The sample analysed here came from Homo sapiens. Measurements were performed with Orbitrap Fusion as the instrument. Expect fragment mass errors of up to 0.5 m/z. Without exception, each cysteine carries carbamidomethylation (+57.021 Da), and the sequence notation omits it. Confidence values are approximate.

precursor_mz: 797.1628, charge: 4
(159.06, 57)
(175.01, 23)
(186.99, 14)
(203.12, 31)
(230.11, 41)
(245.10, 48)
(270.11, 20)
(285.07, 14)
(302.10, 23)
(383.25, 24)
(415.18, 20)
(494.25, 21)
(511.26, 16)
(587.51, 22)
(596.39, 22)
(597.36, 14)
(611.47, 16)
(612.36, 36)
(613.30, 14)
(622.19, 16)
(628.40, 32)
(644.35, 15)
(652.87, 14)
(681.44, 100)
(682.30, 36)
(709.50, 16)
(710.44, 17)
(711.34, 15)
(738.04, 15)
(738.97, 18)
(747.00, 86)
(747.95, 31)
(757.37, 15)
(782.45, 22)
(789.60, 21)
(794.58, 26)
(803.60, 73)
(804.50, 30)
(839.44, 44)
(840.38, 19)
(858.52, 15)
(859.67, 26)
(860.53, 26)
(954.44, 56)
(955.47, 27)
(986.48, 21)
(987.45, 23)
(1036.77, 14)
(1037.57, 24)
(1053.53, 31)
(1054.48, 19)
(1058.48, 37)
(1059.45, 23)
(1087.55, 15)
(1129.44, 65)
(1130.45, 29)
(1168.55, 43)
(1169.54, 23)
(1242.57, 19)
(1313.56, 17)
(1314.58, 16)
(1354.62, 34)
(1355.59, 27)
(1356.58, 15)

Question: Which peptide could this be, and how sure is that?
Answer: NK[Label:13C(6)15N(2)]DHGMLSAAASLGMILLWDVDGGLTQIDK[Label:13C(6)15N(2)]
Estimated confidence: very strong, 99%

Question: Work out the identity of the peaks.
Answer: 270.11: y2 +DK[Label:13C(6)15N(2)] | 383.25: y3 +I | 511.26: y4 +Q | 612.36: y5 +T | 782.45: y7 +GL | 839.44: y8 +G | 954.44: y9 +D | 1053.53: y10 +V | 1168.55: y11 +D | 1354.62: y12 +W | 1313.56: y25(2+) | 596.39: b12(2+) | 652.87: b13(2+) +L | 681.44: b14(2+) +G | 747.00: b15(2+) +M | 803.60: b16(2+) +I | 611.47: b18(3+) +LL | 494.25: y4-NH3 | 1087.55: b11-NH3 | 738.04: b15-H2O(2+) | 794.58: b16-H2O(2+) | 159.06: W immonium | 613.30: y5+i | 840.38: y8+i | 955.47: y9+i | 1054.48: y10+i | 1169.54: y11+i | 1355.59: y12+i

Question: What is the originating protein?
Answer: 26S proteasome non-ATPase regulatory subunit 2 (PSMD2, Q13200), residues 402 to 431.